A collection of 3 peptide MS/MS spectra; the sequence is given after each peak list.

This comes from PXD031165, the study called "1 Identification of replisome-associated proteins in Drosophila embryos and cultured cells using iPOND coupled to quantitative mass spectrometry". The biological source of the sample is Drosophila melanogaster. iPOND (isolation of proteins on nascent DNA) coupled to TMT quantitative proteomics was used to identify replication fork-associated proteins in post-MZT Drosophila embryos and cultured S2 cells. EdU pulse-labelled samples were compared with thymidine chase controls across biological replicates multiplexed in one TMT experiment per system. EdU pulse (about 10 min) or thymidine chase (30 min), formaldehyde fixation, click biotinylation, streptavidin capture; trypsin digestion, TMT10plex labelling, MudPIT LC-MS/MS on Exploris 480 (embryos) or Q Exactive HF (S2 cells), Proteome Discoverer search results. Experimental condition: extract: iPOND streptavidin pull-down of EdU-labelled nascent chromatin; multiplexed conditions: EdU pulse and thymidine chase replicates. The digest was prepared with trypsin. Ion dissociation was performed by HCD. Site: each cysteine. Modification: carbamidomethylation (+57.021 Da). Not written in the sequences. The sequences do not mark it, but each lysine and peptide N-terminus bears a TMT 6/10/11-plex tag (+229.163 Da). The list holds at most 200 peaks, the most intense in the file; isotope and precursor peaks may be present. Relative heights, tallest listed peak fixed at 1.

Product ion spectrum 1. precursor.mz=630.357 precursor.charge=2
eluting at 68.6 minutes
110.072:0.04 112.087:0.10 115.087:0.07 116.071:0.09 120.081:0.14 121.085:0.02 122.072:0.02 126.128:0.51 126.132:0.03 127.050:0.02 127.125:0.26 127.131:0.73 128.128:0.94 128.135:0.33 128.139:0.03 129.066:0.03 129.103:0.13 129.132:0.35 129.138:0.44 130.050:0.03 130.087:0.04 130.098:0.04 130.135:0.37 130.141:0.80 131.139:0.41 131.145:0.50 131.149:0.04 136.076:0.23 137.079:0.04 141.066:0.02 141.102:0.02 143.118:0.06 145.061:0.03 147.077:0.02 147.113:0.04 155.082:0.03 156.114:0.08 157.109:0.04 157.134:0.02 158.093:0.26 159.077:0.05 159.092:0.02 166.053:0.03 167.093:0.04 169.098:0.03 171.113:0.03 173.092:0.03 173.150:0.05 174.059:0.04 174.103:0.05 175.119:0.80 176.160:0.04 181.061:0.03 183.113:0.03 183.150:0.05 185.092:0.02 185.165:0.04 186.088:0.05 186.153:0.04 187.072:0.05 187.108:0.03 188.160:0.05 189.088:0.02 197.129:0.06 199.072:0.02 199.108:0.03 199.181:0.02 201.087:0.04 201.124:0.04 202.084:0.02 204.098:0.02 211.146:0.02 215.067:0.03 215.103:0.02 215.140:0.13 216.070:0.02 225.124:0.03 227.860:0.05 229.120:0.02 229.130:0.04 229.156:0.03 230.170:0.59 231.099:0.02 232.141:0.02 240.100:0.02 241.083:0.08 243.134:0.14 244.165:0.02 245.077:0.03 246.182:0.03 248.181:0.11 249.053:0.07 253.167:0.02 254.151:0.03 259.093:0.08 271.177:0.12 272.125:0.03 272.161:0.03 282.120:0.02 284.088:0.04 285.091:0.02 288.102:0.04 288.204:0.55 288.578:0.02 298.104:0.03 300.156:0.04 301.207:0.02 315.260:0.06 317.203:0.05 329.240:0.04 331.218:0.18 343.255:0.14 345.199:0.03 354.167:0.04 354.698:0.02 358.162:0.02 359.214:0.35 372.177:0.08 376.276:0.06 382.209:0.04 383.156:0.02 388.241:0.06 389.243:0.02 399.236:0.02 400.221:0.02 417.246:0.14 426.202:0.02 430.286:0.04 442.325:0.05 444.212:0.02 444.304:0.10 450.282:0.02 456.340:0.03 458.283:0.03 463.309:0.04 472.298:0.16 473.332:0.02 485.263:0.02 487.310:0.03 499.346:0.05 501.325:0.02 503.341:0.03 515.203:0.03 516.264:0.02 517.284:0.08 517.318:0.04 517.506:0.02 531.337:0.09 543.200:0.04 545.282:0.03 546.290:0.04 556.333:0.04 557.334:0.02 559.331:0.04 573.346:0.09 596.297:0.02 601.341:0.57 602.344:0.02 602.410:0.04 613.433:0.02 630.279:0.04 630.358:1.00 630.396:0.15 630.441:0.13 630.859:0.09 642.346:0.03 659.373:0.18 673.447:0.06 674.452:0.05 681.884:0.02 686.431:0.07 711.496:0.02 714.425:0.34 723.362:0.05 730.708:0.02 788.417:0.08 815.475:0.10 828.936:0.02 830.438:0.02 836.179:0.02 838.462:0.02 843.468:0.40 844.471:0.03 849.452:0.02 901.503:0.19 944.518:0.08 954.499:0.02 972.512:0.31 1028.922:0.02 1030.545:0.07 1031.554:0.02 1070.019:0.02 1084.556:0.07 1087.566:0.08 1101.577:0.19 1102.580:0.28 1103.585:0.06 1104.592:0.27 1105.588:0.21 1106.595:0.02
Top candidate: ELELEELR (prob. 99%)
Modifications: only the fixed ones
Theoretical neutral mass: 1258.6972 Da
Bonds covered: 7 of 7
Taxon: Drosophila melanogaster
Fragment ions:
- immonium R-NH3, 112.09
- reporter ion, 126.13
- reporter ion, 126.13
- reporter ion, 127.13
- reporter ion, 127.13
- reporter ion, 128.13
- reporter ion, 128.14
- reporter ion, 128.14
- reporter ion, 129.13
- reporter ion, 129.14
- reporter ion, 130.14
- reporter ion, 130.14
- reporter ion, 131.14
- reporter ion, 131.15
- reporter ion, 131.15
- y1-H2O, 157.11
- y1-NH3, 158.09
- y1, 175.12
- LE-CO internal, 215.14
- LE-H2O internal, 225.12
- tag ion, 230.17
- EE-CO internal, 231.10
- EE-H2O internal, 241.08
- LE internal, 243.13
- EE internal, 259.09
- y2-NH3, 271.18
- y2, 288.20
- a1, 331.22
- ELE-H2O internal, 354.17
- b1, 359.21
- ELE internal, 372.18
- y3-H2O, 399.24
- y3-NH3, 400.22
- y3, 417.25
- a2, 444.30
- b2, 472.30
- LELE internal, 485.26
- y4, 546.29
- a3, 573.35
- b3, 601.34
- b3 iso1, 602.34
- precursor++, 630.36
- precursor++ iso1, 630.86
- y5-NH3, 642.35
- y5, 659.37
- a4, 686.43
- b4, 714.43
- y6, 788.42
- a5, 815.48
- b5, 843.47
- b5 iso1, 844.47
- y7, 901.50
- a6, 944.52
- b6-H2O, 954.50
- b6, 972.51

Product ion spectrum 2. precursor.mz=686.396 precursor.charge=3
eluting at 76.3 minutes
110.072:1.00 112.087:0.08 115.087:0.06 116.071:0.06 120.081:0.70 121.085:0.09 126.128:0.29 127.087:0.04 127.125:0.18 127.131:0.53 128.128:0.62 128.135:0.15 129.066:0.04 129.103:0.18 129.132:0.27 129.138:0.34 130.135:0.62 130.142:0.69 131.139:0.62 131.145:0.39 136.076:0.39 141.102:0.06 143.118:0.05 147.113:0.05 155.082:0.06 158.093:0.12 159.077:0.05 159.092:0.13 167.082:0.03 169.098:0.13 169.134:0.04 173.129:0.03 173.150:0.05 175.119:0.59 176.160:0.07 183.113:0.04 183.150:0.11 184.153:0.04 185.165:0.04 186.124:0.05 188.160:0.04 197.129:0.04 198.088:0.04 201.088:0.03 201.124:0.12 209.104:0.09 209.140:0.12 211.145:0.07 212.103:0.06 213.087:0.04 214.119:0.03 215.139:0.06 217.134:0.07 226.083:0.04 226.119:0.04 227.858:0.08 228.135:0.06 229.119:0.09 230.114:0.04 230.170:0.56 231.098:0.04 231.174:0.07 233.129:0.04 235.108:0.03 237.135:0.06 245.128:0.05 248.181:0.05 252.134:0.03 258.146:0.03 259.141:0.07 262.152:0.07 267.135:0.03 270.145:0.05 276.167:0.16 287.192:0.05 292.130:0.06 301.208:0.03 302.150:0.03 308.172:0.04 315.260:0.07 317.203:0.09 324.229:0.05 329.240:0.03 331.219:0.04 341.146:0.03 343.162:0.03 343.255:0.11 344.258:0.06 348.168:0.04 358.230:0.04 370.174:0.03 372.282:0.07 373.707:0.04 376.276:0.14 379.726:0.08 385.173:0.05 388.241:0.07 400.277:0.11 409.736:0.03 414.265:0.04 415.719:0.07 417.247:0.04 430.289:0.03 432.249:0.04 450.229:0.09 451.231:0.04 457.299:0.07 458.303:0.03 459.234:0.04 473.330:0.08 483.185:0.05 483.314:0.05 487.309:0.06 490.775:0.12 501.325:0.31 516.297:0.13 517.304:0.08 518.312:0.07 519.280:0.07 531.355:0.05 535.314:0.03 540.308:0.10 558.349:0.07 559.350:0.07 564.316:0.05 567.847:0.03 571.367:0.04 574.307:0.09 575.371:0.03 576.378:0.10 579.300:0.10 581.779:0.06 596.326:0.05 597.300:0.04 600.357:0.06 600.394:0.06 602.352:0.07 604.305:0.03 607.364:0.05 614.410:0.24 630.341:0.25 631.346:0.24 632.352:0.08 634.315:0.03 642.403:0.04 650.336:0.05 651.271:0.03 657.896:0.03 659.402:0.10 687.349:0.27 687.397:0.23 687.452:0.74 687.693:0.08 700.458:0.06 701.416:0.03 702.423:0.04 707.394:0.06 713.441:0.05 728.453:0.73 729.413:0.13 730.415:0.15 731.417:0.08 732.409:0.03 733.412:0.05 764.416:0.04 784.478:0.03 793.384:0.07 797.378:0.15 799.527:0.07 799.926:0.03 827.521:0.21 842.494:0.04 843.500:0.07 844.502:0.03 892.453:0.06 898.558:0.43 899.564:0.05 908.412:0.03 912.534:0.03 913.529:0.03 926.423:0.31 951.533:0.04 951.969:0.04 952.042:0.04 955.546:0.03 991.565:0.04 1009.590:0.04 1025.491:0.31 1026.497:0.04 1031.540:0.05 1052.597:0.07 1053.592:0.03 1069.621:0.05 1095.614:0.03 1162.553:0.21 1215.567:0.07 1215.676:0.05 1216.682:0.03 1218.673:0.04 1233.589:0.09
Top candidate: SAQNVIFPILVAERDR (prob. 90%)
Modifications: only the fixed ones
Theoretical neutral mass: 2056.1632 Da
Bonds covered: 7 of 15
Taxon: Drosophila melanogaster
Fragment ions:
- immonium R-NH3, 112.09
- immonium F, 120.08
- immonium F iso1, 121.09
- reporter ion, 126.13
- reporter ion, 127.13
- reporter ion, 127.13
- reporter ion, 128.13
- reporter ion, 128.14
- reporter ion, 129.13
- reporter ion, 129.14
- reporter ion, 130.14
- reporter ion, 130.14
- reporter ion, 131.14
- reporter ion, 131.15
- y1-NH3, 158.09
- y1, 175.12
- tag ion, 230.17
- tag ion iso1, 231.17
- b1, 317.20
- b2, 388.24
- b3, 516.30
- b3 iso1, 517.30
- a4, 602.35
- b4, 630.34
- a5, 701.42
- b5, 729.41
- b6, 842.49
- y10, 1215.68
- y10 iso1, 1216.68

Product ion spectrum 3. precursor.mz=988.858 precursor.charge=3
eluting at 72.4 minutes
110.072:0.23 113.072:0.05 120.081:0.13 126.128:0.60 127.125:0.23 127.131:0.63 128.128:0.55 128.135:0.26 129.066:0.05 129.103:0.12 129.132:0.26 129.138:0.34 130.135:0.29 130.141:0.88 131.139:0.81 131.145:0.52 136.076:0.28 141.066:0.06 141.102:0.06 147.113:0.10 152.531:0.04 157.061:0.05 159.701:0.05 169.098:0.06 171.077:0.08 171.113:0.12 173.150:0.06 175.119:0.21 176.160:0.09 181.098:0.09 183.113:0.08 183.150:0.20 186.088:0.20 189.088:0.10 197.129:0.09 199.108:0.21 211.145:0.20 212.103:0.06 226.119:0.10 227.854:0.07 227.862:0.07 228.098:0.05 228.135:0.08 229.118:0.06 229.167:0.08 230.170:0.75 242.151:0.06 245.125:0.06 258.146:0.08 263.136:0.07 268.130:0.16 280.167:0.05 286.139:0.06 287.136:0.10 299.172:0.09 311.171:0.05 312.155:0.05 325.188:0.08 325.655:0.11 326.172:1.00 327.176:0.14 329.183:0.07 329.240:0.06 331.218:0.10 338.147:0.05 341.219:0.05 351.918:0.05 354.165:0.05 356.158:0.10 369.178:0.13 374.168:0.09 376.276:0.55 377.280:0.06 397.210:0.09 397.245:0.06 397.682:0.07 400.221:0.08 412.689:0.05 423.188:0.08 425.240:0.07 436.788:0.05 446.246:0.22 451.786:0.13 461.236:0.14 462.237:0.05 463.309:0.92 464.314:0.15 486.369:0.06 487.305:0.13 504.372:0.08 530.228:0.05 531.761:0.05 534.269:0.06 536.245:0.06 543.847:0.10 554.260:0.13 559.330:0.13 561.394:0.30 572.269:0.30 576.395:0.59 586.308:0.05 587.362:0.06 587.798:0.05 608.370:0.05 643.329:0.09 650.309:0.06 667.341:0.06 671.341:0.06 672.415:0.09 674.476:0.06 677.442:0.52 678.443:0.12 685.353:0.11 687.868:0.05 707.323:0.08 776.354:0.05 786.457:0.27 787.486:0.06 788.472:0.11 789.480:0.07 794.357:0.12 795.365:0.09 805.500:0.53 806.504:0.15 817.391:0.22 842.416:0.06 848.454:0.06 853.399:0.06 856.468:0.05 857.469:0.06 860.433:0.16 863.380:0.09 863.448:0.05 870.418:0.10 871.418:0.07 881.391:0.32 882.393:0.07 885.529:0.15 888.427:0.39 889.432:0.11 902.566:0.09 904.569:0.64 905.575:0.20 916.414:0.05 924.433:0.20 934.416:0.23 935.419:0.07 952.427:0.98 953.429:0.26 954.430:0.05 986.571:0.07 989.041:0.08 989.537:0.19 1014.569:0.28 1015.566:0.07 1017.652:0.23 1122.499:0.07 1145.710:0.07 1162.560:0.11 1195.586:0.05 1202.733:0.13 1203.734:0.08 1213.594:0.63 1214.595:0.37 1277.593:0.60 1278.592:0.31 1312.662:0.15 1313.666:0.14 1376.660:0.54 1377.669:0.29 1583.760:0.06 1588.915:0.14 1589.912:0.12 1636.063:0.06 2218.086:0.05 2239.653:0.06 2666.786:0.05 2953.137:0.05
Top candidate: TDM(+15.99)GGSSAPLDVPTSTGQIVQTISK (prob. 99%)
Modifications: oxidation on M3
Theoretical neutral mass: 2963.5527 Da
Bonds covered: 19 of 24
Taxon: Drosophila melanogaster
Fragment ions:
- reporter ion, 126.13
- reporter ion, 127.13
- reporter ion, 127.13
- reporter ion, 128.13
- reporter ion, 128.14
- reporter ion, 129.13
- reporter ion, 129.14
- reporter ion, 130.14
- reporter ion, 130.14
- reporter ion, 131.14
- reporter ion, 131.15
- AP-CO internal, 141.10
- AP internal, 169.10
- TS-H2O internal, 171.08
- PT-CO internal, 171.11
- PT-H2O internal, 181.10
- PL-CO internal, 183.15
- GQ internal, 186.09
- TS internal, 189.09
- VP internal, 197.13
- PT internal, 199.11
- PL internal, 211.15
- VQ internal, 228.14
- LD internal, 229.12
- tag ion, 230.17
- QI internal, 242.15
- PTS-H2O internal, 268.13
- PTS internal, 286.14
- TGQ internal, 287.14
- GQI internal, 299.17
- VQT-H2O internal, 311.17
- DVP internal, 312.16
- PLD internal, 326.17
- PLD internal iso1, 327.18
- VQT internal, 329.18
- b1, 331.22
- QIV internal, 341.22
- STGQ internal, 374.17
- y1, 376.28
- y1 iso1, 377.28
- APLD internal, 397.21
- TGQI internal, 400.22
- PLDV internal, 425.24
- b2, 446.25
- y2, 463.31
- y2 iso1, 464.31
- PTSTGQ internal, 572.27
- y3, 576.40
- b4-CH4SO, 586.31
- b5-CH4SO, 643.33
- b4, 650.31
- y4, 677.44
- y4 iso1, 678.44
- b5, 707.32
- y5-H2O, 787.49
- y5-NH3, 788.47
- y5-NH3 iso1, 789.48
- b6, 794.36
- b6 iso1, 795.37
- y5, 805.50
- y5 iso1, 806.50
- b7-CH4SO, 817.39
- a7, 853.40
- b7-H2O, 863.38
- b7, 881.39
- b7 iso1, 882.39
- b8-CH4SO, 888.43
- b8-CH4SO iso1, 889.43
- y6, 904.57
- y6 iso1, 905.58
- a8, 924.43
- b8-H2O, 934.42
- b8-H2O iso1, 935.42
- b8, 952.43
- b8 iso1, 953.43
- b8 iso2, 954.43
- y7, 1017.65
- y8, 1145.71
- b10, 1162.56
- y9, 1202.73
- y9 iso1, 1203.73
- b11-CH4SO, 1213.59
- b11-CH4SO iso1, 1214.60
- b11, 1277.59
- b11 iso1, 1278.59
- b12-CH4SO, 1312.66
- b12-CH4SO iso1, 1313.67
- b12, 1376.66
- b12 iso1, 1377.67
- y13, 1588.92
- y13 iso1, 1589.91